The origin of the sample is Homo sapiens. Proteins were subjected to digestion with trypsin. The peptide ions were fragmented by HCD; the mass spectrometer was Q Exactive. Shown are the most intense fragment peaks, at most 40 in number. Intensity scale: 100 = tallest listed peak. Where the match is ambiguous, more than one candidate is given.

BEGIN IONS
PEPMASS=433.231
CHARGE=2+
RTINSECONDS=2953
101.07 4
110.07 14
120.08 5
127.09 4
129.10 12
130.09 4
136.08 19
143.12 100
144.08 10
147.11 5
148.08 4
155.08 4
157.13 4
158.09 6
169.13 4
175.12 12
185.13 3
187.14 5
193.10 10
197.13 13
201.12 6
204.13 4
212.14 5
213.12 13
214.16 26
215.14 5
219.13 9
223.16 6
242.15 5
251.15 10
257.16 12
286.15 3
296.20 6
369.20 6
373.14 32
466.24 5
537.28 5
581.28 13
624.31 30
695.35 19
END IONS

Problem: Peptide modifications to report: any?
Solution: Yes (carbamidomethylation on the N-terminus).

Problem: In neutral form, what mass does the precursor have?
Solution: Mass (neutral) 864.447 Da, computed as (m/z − 1.00728) × 2.

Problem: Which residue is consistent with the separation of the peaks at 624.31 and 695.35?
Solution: Difference 71.04, in line with alanine (A) (residue mass 71.04).

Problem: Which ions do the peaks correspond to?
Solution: 175.12: y1; 466.24: y4; 537.28: y5; 624.31: y6; 695.35: y7; 242.15: b2; 158.09: y1-NH3; 286.15: y3-NH3; 143.12: a1; 214.16: a2; 136.08: Y immonium

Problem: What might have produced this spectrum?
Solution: (+57.02)-LASAYGAR (probable, 85%); another sequence or form (unlikely, 15%)

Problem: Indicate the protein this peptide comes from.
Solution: Galectin-3-binding protein (LGALS3BP, Q08380), residues 230 to 237.

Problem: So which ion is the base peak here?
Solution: That peak, m/z 143.12, is a1: the first residue (L), charge 1+, minus CO.

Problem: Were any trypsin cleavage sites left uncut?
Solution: No.